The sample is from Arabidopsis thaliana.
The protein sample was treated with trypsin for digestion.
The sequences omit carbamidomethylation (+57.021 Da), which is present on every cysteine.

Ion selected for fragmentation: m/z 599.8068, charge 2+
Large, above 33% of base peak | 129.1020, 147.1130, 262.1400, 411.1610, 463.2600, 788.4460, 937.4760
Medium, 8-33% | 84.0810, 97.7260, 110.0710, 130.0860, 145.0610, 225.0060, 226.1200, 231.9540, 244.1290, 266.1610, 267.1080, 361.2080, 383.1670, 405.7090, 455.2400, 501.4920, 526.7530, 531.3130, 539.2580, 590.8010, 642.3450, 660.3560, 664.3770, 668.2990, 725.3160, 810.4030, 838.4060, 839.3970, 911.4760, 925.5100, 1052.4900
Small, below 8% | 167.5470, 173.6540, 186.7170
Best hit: SGEHKEGIVDK, confident, 99%
Mods: none
Chemical formula: C50H83N15O19
Explained intensity: 84%
Backbone bonds with an ion: 9 of 10
Source protein: Dehydrin HIRD11 (HIRD11, Q9SLJ2)
Residues: 38-48
Taxon: Arabidopsis thaliana
Order not fixed by the main ion series: S1-G2
Identified fragments:
| m/z | ion |
|---|---|
| 147.1130 | y1 |
| 262.1400 | y2 |
| 361.2080 | y3 |
| 531.3130 | y5 |
| 266.1610 | y5²⁺ |
| 660.3560 | y6 |
| 788.4460 | y7 |
| 925.5100 | y8 |
| 463.2600 | y8²⁺ |
| 145.0610 | b2 |
| 411.1610 | b4 |
| 539.2580 | b5 |
| 668.2990 | b6 |
| 725.3160 | b7 |
| 838.4060 | b8 |
| 937.4760 | b9 |
| 1052.4900 | b10 |
| 526.7530 | b10²⁺ |
| 129.1020 | y1-H2O |
| 130.0860 | y1-NH3 |
| 244.1290 | y2-H2O |
| 642.3450 | y6-H2O |
| 383.1670 | a4 |
| 590.8010 | precursor-H2O²⁺ |
| 267.1080 | internal-EH |
| 84.0810 | Imm-K-NH3 |
| 110.0710 | Imm-H |